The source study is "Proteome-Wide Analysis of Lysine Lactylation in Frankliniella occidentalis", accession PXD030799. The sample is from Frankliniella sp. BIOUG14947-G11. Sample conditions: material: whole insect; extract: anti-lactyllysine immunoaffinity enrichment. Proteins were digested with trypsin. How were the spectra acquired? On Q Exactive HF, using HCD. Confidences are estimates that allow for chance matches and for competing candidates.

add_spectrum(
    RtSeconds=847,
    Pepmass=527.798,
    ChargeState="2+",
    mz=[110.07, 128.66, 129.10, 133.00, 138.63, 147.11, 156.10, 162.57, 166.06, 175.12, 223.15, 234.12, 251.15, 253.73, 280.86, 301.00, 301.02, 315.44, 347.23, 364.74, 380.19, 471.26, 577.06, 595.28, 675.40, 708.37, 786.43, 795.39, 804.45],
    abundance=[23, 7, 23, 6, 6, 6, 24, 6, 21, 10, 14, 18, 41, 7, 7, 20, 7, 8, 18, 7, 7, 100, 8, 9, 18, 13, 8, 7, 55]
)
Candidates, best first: {"IHETNLK(+72.02)K": "90%"}
PTMs: lactylation on K7 | Molecular formula: C46H79N13O15 | Matched intensity: 66% | Backbone bonds with an ion: 6 of 7 | Precursor neutral mass: 1053.581 Da | Stretches of unproven order: T4-N5
Peak identities:
471.26	y7++
804.45	y6+
251.15	b2+
110.07	imm H
129.10	y1-H2O+
347.23	y2+
675.40	y5+
223.15	a2+
708.37	b6+
595.28	b5+
786.43	y6-H2O+
380.19	b3+
147.11	y1+